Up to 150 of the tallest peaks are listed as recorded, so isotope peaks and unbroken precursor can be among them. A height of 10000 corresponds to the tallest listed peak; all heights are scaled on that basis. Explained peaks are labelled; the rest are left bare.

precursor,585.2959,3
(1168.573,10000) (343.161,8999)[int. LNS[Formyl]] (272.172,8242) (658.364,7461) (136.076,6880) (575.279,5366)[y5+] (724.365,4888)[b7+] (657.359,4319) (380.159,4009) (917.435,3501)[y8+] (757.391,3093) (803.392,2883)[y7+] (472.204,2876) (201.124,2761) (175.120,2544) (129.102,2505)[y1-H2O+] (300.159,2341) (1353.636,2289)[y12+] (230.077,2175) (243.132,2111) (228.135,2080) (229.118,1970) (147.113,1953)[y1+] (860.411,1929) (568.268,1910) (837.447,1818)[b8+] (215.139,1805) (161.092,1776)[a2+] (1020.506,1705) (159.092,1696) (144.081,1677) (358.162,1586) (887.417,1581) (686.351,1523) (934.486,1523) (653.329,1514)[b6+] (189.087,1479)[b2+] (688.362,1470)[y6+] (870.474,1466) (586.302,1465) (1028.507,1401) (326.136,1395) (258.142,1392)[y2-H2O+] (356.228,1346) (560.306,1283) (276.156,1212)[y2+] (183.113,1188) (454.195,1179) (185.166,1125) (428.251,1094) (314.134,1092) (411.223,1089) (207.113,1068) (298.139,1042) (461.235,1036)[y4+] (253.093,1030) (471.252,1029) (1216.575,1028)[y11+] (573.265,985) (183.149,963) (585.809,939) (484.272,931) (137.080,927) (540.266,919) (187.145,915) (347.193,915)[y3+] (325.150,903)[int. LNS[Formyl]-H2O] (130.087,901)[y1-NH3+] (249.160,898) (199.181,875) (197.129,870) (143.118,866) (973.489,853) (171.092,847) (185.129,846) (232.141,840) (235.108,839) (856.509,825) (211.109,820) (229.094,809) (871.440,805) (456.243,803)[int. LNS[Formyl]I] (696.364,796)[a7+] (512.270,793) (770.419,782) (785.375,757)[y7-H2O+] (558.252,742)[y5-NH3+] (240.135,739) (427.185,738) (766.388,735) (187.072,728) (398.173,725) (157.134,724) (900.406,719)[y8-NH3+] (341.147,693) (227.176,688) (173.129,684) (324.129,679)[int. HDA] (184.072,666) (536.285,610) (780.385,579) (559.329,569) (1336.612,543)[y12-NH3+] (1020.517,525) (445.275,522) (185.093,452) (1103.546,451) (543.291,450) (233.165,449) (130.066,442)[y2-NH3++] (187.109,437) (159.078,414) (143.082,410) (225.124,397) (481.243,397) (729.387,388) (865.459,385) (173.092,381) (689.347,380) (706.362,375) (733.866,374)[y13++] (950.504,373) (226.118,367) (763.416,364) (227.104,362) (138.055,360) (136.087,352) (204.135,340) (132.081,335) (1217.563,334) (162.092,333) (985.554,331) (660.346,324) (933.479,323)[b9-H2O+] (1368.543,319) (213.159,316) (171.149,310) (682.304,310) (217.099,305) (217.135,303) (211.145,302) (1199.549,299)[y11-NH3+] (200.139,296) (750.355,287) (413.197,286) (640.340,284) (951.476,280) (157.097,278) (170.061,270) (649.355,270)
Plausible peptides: {"TSVLHDALNS[Formyl]INNAEK": "90%"}
PTMs: formylation on S10 | Chemical formula: C73H120N22O28 | Theoretical neutral mass: 1752.8642 Da | Matched intensity: 28% | Bond coverage: 14 of 15 | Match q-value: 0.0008 | Species: Sordaria macrospora | Residues the ladder does not order: T1-S2

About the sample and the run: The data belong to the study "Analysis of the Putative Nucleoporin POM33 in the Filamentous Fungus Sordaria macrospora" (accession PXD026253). organism=Sordaria macrospora. The sample: material: mycelium; medium: biomalt maize medium (BMM), liquid; time: 3 days growth; extract: anti-TagRFP-T pulldown, in-gel tryptic digest. Protein cleavage by trypsin. Acquisition instrument: Q Exactive HF. Fragments with a clear isotope pattern were recalculated as singly charged ions.